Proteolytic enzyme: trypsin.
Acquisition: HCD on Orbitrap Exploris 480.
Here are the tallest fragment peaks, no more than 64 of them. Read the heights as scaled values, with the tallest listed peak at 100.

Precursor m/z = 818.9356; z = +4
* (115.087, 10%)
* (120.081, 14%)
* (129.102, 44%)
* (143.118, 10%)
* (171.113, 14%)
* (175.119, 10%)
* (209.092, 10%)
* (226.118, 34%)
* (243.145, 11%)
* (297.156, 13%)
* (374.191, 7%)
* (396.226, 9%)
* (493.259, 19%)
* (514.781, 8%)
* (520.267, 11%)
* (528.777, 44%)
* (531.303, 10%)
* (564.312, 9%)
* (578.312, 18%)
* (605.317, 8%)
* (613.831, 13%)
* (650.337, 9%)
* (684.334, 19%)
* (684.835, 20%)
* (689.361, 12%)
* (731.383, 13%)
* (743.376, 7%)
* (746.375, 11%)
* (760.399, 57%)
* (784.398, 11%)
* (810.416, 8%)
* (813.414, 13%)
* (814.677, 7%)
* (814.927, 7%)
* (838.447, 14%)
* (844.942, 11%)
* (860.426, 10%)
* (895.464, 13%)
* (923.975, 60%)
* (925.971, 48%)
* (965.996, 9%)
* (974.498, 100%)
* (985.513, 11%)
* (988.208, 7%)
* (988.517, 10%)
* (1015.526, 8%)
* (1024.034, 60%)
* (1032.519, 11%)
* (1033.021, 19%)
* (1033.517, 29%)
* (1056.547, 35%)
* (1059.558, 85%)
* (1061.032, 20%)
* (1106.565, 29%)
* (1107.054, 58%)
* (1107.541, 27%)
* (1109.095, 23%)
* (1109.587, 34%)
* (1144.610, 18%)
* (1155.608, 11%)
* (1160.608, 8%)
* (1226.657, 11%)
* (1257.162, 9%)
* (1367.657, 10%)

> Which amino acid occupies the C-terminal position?
Arginine (R).

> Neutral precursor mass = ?
Multiplying (m/z − 1.00728) by 4 gives a neutral mass of 3271.713 Da.

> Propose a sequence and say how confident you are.
KNGLEFAPQAVAVTGTGSRLDKTAEAEGWLR
Conf.: secure

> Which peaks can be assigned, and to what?
175.12 (y1) | 531.30 (y4) | 731.38 (y6) | 860.43 (y7) | 1032.52 (y9) | 1160.61 (y10) | 844.94 (y15++) | 895.46 (y16++) | 923.98 (y17++) | 974.50 (y18++) | 1024.03 (y19++) | 1059.56 (y20++) | 1109.10 (y21++) | 1144.61 (y22++) | 1257.16 (y24++) | 838.45 (y24+++) | 243.15 (b2) | 689.36 (b6) | 760.40 (b7) | 985.51 (b9) | 493.26 (b9++) | 1056.55 (b10) | 528.78 (b10++) | 1155.61 (b11) | 578.31 (b11++) | 1226.66 (b12) | 613.83 (b12++) | 1015.53 (y19-NH3++) | 226.12 (b2-NH3) | 396.23 (b4-NH3) | 743.38 (b7-NH3) | 520.27 (b10-NH3++) | 605.32 (b12-NH3++) | 814.68 (precursor-NH3++++) | 143.12 (internal GL-CO) | 171.11 (internal GL) | 297.16 (internal APQ) | 120.08 (immonium F) | 814.93 (precursor-NH3++++ M+1) | 1109.59 (y21++ M+1)

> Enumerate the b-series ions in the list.
b2, b6, b7, b9, b10, b11 and b12.

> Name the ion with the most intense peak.
The ion at m/z 974.498 is y18++, corresponding to the last 18 residues (TGTGSRLDKTAEAEGWLR), charge 2+.